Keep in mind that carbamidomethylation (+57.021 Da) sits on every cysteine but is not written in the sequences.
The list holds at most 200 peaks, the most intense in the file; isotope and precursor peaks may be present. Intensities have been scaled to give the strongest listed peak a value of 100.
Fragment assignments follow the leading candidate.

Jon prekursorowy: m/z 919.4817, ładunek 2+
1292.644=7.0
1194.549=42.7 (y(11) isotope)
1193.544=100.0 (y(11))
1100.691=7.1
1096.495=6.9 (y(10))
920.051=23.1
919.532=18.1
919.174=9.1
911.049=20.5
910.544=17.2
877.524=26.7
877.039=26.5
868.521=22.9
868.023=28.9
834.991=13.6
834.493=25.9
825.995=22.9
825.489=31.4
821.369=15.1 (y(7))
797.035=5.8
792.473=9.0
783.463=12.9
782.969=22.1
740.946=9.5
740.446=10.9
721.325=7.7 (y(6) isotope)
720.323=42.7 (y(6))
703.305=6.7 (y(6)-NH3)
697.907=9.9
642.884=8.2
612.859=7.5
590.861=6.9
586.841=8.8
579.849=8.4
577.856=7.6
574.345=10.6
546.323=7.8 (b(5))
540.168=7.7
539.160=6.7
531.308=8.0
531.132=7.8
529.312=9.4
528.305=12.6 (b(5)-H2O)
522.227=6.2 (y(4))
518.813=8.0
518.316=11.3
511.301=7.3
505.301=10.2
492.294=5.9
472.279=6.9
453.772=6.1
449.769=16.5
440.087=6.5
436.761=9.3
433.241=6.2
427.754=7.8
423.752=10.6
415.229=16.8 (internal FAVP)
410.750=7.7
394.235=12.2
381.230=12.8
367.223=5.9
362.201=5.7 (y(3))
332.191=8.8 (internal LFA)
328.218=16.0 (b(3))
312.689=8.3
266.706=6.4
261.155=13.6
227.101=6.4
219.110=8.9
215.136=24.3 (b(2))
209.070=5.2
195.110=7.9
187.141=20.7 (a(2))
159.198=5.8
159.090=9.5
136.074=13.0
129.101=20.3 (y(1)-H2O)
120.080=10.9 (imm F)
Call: TILFAVPGAFTPTCSQK, 0.99
Mods: only the fixed ones; Theoretical neutral mass: 1836.9444 Da; Explained intensity: 34%; Bonds covered: 9 of 16; Organism: Arabidopsis thaliana

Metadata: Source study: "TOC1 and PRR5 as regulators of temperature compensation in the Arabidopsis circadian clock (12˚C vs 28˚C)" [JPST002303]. The sample comes from Arabidopsis thaliana. Enzyme: trypsin. Setup: Orbitrap Exploris 480, HCD.